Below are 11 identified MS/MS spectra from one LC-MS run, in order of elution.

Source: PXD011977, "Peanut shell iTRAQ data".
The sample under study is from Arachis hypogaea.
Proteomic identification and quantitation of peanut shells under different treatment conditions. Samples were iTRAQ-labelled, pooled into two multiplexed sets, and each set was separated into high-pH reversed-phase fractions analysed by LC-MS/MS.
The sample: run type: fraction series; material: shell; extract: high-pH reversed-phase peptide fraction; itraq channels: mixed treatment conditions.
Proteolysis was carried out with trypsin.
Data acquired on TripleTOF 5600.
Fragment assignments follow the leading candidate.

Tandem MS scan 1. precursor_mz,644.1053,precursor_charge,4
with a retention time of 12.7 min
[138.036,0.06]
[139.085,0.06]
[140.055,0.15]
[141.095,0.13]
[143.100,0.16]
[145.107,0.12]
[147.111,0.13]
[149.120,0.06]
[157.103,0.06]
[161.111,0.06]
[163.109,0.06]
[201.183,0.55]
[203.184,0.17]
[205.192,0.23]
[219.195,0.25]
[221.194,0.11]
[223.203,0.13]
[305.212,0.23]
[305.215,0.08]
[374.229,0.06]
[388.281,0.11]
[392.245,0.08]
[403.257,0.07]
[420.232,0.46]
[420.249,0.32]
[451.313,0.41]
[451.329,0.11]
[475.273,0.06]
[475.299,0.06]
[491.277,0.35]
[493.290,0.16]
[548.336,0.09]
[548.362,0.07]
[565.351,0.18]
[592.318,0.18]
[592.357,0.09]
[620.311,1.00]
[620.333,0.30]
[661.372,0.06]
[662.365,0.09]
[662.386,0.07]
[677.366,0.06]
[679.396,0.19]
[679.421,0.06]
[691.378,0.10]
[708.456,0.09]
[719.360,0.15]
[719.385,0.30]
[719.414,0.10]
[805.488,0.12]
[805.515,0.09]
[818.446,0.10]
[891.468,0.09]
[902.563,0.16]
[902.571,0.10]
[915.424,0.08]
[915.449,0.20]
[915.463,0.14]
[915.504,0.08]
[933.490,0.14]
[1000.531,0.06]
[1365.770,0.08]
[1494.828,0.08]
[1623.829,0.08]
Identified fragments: y1+ = 451.313; y2+ = 565.351; y3+ = 679.396; b1+ = 420.232; b2+ = 491.277; b3+ = 620.311; b4+ = 719.385; b5+ = 818.446; b6+ = 933.490; b7+ = 1365.770; b8+ = 1494.828; b9+ = 1623.829; b11++ = 891.468; y2-NH3+ = 548.336; y3-NH3+ = 662.386; b6-H2O+ = 915.463; a1+ = 392.245; a3+ = 592.318; internal DK[+304.2054]E = 677.366; intact tag = 305.212
Likeliest peptide: [+304.2054]-DAEVVDK[+304.2054]EETGLNNK[+304.2054]
ID confidence: 99%
Calculated mass: 2572.4112 Da
Error: -7.4 ppm
Share of listed intensity explained: 44%
Protein match: MBD domain-containing protein (Ahy_A07g037392, A0A445CIM7)
Position in protein: 220-234

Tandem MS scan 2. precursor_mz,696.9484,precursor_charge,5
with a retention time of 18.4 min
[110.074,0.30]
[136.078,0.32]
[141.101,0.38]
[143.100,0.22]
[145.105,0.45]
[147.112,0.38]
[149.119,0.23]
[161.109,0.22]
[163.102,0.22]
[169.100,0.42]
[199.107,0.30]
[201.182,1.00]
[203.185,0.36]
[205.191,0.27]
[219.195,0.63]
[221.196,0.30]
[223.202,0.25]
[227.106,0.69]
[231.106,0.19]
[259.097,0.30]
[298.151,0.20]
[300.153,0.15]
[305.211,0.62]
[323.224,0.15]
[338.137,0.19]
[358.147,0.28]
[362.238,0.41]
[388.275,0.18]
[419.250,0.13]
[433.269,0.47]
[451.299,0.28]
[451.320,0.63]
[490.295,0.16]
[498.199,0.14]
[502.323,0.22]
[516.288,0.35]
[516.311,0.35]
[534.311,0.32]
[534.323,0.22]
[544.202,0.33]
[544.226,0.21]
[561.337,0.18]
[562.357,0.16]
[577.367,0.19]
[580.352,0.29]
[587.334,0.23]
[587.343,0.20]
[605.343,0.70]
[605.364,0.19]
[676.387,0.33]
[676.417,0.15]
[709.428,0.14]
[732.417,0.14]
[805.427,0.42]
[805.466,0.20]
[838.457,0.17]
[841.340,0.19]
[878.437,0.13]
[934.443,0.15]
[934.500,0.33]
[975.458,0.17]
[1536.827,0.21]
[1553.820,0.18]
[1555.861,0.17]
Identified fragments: y1+ = 451.320; y2+ = 580.352; y4+ = 838.457; b1+ = 362.238; b2+ = 433.269; b3+ = 534.323; b4+ = 605.364; b5+ = 676.387; b6+ = 805.427; y2-H2O+ = 562.357; b3-H2O+ = 516.311; b4-H2O+ = 587.343; b10-H2O+ = 1536.827; a4+ = 577.367; internal PEM = 358.147
Likeliest peptide: [+304.2054]-GATAAEETSK[+304.2054]PAEPEMADFTEEEK[+304.2054]
ID confidence: 90%
Calculated mass: 3479.7382 Da
Error: -9.3 ppm
Share of listed intensity explained: 24%
Protein match: STI1 domain-containing protein (Ahy_A01g002740, A0A445ER99)
Position in protein: 225-248

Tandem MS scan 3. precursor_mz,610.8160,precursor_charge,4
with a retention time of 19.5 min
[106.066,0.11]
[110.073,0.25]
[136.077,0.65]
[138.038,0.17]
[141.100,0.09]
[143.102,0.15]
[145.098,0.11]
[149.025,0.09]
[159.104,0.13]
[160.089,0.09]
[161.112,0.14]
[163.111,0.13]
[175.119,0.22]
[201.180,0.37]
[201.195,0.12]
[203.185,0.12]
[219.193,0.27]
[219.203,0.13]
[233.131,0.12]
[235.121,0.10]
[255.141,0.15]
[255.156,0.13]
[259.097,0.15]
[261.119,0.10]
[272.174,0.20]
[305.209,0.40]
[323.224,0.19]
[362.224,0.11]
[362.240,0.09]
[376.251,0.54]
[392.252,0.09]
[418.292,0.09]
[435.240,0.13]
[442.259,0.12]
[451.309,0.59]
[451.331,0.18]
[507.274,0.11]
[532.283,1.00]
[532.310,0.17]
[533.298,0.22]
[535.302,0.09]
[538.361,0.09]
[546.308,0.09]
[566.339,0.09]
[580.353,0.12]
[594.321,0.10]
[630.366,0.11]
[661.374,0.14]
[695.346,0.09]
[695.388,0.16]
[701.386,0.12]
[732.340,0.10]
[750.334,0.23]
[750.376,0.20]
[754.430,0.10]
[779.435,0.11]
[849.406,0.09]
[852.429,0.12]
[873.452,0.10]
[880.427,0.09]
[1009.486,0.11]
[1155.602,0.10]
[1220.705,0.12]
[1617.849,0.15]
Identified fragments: y1+ = 175.119; y2+ = 272.174; y3+ = 435.240; y4+ = 532.283; y5+ = 695.346; b1+ = 376.251; b11++ = 701.386; b13+ = 1617.849; b14++ = 873.452; y2-NH3+ = 255.141; imm. Y = 136.077
Likeliest peptide: [+304.2054]-APEFARPTIGGSEQYPYPR
ID confidence: 90%
Calculated mass: 2439.2490 Da
Error: -5.8 ppm
Share of listed intensity explained: 30%

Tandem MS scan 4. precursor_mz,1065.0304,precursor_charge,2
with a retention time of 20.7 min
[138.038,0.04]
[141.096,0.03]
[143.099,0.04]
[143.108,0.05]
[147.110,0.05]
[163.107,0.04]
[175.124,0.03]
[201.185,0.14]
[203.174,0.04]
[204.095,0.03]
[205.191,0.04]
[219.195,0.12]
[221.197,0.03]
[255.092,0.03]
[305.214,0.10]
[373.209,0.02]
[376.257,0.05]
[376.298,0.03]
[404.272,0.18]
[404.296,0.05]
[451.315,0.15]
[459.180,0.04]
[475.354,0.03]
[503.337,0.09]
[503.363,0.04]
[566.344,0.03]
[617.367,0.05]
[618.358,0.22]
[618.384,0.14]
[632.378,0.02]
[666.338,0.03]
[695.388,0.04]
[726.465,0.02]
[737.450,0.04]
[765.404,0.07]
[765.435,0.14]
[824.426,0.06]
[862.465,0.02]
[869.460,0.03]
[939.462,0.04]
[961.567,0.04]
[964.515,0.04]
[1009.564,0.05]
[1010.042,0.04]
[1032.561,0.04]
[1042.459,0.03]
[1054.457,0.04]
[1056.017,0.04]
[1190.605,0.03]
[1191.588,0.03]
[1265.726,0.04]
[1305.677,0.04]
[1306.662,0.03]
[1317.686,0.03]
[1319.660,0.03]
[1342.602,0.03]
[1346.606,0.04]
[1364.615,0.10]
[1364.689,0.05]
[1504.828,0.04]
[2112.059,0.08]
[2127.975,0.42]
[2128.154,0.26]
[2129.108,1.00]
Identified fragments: y1+ = 451.315; y2+ = 566.344; y3+ = 695.388; y4+ = 824.426; y5+ = 939.462; b3+ = 618.384; b4+ = 765.435; b6+ = 961.567; b9+ = 1305.677; a2+ = 475.354; a4+ = 737.450; intact tag = 305.214
Likeliest peptide: [+304.2054]-VVDFPVNDDEEDK[+304.2054]
ID confidence: 90%
Calculated mass: 2128.0786 Da
Error: -15.2 ppm
Share of listed intensity explained: 17%
Protein match: Protein KAKU4 (Ahy_B08g089639, A0A444XYE4)
Position in protein: 158-170

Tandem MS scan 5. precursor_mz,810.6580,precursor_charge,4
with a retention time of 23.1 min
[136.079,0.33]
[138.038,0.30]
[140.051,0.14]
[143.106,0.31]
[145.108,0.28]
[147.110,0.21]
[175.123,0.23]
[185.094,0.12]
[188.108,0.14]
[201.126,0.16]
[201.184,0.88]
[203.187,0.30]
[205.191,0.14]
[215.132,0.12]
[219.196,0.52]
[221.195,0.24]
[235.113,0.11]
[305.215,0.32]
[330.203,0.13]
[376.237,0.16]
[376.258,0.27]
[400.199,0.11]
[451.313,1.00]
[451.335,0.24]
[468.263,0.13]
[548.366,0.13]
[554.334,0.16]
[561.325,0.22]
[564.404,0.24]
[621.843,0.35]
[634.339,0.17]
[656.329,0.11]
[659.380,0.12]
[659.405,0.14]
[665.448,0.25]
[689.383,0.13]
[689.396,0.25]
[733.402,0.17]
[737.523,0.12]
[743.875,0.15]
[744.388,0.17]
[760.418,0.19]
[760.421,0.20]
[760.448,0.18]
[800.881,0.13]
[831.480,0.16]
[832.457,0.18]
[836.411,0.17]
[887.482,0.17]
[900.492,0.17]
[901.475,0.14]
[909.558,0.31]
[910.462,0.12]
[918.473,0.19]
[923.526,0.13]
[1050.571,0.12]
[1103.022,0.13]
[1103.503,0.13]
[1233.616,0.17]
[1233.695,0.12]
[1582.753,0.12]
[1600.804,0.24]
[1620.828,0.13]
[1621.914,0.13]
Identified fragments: y1+ = 451.313; y2+ = 564.404; y3+ = 665.448; y5+ = 923.526; b1+ = 737.523; b3+ = 909.558; b6++ = 621.843
Likeliest peptide: [+304.2054]-K[+304.2054]GDFADENNATTESDIEETLK[+304.2054]
ID confidence: 90%
Calculated mass: 3238.6609 Da
Error: -17.9 ppm
Share of listed intensity explained: 18%

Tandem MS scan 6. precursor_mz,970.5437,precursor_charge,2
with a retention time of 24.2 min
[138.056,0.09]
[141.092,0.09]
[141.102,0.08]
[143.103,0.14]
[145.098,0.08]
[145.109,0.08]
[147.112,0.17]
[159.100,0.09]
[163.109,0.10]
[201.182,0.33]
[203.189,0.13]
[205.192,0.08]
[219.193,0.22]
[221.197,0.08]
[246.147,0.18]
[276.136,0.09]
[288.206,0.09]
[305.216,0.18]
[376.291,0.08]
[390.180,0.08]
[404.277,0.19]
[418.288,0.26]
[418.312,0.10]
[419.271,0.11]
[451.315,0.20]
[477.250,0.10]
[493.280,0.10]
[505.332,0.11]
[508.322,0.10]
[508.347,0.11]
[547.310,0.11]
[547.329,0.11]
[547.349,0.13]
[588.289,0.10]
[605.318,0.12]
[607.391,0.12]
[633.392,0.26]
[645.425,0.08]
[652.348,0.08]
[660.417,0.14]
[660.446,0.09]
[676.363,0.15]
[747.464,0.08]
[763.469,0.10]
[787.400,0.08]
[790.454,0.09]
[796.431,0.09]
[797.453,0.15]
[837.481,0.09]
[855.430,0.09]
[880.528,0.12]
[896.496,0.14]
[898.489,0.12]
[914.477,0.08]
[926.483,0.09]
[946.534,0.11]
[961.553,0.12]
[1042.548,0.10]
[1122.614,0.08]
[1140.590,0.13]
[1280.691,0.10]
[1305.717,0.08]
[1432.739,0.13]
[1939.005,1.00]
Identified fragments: y1+ = 451.315; y2+ = 508.347; y5+ = 880.528; y7+ = 1122.614; y9+ = 1280.691; b2+ = 547.349; b3+ = 660.417; b4+ = 747.464; b6+ = 946.534; parent-H2O++ = 961.553
Likeliest peptide: [+304.2054]-IEISAQNSWVGK[+304.2054]
ID confidence: 90%
Calculated mass: 1939.0988 Da
Error: -13.4 ppm
Share of listed intensity explained: 14%

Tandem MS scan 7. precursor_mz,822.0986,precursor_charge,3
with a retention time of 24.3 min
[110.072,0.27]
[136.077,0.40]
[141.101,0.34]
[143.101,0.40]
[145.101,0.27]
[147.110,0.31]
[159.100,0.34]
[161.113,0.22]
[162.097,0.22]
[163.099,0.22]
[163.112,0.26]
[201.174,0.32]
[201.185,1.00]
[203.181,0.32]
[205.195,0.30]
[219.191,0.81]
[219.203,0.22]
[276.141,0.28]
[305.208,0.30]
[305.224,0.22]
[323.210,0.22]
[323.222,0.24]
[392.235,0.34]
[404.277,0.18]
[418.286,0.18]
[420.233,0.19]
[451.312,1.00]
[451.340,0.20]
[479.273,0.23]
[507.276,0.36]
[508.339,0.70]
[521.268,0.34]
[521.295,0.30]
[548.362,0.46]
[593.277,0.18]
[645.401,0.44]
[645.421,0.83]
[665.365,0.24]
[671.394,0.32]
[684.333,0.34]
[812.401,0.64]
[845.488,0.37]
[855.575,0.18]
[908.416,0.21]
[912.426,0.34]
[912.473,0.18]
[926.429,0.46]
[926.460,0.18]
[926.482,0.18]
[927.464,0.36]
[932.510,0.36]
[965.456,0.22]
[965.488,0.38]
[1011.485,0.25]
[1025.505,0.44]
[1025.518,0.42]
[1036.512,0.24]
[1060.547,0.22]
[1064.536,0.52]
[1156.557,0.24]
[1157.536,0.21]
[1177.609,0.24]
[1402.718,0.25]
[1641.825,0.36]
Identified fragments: y1+ = 451.312; y2+ = 548.362; y3+ = 645.421; y3++ = 323.210; y5+ = 855.575; b1+ = 392.235; b2+ = 479.273; b3+ = 665.365; b6+ = 965.456; b7+ = 1064.536; b8+ = 1177.609; intact tag = 305.208
Likeliest peptide: [+304.2054]-SSWQDGVLGTNC[+57.0215]PIPPK[+304.2054]
ID confidence: 99%
Calculated mass: 2463.3042 Da
Error: -12.2 ppm
Share of listed intensity explained: 22%

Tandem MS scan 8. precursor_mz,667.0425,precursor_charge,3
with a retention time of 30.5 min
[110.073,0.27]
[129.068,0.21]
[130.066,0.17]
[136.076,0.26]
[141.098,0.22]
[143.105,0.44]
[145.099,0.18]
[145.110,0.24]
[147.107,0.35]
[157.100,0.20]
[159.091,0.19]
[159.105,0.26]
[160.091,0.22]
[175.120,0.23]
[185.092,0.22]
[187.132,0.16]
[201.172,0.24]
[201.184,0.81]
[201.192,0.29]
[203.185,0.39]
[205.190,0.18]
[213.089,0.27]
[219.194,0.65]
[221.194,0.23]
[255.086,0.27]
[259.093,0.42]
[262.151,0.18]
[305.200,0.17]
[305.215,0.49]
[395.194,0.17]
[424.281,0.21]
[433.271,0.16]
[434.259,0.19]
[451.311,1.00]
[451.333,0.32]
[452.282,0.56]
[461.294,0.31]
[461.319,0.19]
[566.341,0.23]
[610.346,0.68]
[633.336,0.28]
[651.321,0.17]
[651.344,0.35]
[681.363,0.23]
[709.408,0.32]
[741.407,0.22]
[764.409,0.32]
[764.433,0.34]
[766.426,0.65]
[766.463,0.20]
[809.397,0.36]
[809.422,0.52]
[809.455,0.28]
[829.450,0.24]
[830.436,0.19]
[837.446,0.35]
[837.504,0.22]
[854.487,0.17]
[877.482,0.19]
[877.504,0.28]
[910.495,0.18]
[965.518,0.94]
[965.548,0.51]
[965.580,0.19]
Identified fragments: y1+ = 451.311; y5+ = 910.495; b2+ = 433.271; b4+ = 651.344; b5+ = 764.433; b6+ = 877.504; y10-H2O++ = 709.408; b4-H2O+ = 633.336; intact tag = 305.215
Likeliest peptide: [+304.2054]-AGMSLLVIDTENK[+304.2054]
ID confidence: 90%
Calculated mass: 1998.1281 Da
Error: -11.2 ppm
Share of listed intensity explained: 17%

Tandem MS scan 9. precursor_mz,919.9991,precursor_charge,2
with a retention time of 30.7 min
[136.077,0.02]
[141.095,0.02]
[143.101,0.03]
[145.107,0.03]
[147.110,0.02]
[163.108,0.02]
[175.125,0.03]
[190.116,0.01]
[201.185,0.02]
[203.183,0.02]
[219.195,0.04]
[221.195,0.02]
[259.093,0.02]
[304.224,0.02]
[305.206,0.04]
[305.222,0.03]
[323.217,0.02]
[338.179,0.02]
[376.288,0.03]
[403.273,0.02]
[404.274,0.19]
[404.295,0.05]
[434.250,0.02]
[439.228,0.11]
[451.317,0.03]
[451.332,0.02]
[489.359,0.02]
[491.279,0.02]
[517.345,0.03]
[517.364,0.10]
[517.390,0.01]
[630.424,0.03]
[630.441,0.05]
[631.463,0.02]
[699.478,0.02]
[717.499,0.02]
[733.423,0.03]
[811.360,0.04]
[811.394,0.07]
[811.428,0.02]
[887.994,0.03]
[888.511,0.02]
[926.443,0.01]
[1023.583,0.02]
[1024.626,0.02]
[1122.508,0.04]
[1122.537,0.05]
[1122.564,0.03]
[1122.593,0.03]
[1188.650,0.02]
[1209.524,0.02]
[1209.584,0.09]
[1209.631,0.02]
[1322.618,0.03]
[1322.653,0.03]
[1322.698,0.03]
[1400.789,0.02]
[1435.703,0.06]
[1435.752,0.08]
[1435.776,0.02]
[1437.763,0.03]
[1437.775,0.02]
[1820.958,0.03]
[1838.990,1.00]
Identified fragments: y2+ = 338.179; y3+ = 439.228; y7+ = 811.394; y10+ = 1122.537; y11+ = 1209.584; y12+ = 1322.653; y13+ = 1435.752; b1+ = 404.274; b2+ = 517.364; b3+ = 630.441; b11+ = 1400.789; b4-H2O+ = 699.478; a1+ = 376.288; imm. Y = 136.077
Likeliest peptide: [+304.2054]-VILSPVDSVADTYR
ID confidence: 99%
Calculated mass: 1838.0092 Da
Error: -13.9 ppm
Share of listed intensity explained: 29%

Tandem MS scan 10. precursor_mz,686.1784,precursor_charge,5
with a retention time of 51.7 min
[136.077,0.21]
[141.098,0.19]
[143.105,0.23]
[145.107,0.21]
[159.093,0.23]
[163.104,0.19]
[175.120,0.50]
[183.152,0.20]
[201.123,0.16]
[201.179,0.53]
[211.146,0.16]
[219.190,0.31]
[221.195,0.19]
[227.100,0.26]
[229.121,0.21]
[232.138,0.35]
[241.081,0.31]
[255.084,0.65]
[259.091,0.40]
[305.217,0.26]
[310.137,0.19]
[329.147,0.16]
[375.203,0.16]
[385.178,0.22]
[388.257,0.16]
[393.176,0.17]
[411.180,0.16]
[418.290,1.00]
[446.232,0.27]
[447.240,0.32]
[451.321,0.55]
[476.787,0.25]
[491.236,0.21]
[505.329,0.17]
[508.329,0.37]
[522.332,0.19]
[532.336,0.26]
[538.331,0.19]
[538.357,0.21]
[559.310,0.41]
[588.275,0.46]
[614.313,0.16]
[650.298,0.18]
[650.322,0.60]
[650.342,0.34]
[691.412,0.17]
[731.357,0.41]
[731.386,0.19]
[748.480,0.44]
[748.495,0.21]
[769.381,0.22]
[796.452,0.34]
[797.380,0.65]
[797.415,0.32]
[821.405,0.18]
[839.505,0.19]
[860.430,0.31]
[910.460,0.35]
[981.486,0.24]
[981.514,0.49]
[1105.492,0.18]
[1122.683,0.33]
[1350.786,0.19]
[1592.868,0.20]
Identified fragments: y1+ = 451.321; y2+ = 538.357; y4+ = 748.480; y7++ = 538.331; b1+ = 418.290; b2+ = 532.336; b5+ = 839.505; b6++ = 476.787; b8+ = 1122.683; b10+ = 1350.786; b13-NH3+ = 1592.868; b13-H2O++ = 796.452
Likeliest peptide: [+304.2054]-LNLHGIVAIDSATLLEEEEVDIPISK[+304.2054]
ID confidence: 90%
Calculated mass: 3425.9119 Da
Error: -16.4 ppm
Share of listed intensity explained: 22%
Protein match: Uncharacterized protein (Ahy_A09g046565, A0A445BQ62)
Position in protein: 487-512
Likely interfering peptide: [+304.2054]-TEDFLAIVEEGQDEEGDLAAER [z=4] - y4+ = 446.232; b3+ = 650.322; y7+ = 731.357; b6+ = 981.514

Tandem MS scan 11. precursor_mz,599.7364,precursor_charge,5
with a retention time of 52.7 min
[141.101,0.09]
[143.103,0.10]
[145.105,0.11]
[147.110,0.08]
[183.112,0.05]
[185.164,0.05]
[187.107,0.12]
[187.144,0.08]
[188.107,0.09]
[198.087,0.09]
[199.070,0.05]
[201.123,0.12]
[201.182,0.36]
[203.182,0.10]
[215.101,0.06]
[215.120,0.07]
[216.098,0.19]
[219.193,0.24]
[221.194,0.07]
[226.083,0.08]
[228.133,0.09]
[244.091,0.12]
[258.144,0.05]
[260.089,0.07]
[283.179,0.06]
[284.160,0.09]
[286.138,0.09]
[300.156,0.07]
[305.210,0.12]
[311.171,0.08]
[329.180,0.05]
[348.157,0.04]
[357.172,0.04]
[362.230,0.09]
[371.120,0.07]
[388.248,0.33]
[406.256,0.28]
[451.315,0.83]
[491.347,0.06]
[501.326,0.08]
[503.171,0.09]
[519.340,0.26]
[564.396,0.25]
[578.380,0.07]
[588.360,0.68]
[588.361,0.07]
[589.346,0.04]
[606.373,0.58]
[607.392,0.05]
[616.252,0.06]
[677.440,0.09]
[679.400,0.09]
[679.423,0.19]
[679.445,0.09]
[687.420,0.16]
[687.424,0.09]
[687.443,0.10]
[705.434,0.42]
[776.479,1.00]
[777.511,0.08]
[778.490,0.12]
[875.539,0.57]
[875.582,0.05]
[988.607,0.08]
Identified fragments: y1+ = 451.315; y2+ = 564.396; y3+ = 679.423; y4+ = 778.490; b1+ = 406.256; b2+ = 519.340; b3+ = 606.373; b4+ = 705.434; b5+ = 776.479; b6+ = 875.539; b2-H2O+ = 501.326; b3-H2O+ = 588.361; b4-H2O+ = 687.424; a2+ = 491.347; a3+ = 578.380; a4+ = 677.440; internal LS-H2O = 183.112; internal SV = 187.107; internal NT-H2O = 198.087; internal LS = 201.123; internal DV = 215.101; internal NT = 216.098; internal IN = 228.133; internal NE = 244.091; internal SVA = 258.144; internal GDI = 286.138; internal INT-H2O = 311.171; internal INT = 329.180; internal INE = 357.172; intact tag = 305.210
Likeliest peptide: [+304.2054]-TLSVAVINESGDINTIADVVDLK[+304.2054]
ID confidence: 90%
Calculated mass: 2993.6746 Da
Error: -9.7 ppm
Share of listed intensity explained: 61%
Protein match: Galactose-binding lectin (DS421_19g665060, A0A6B9VBU0)
Position in protein: 198-220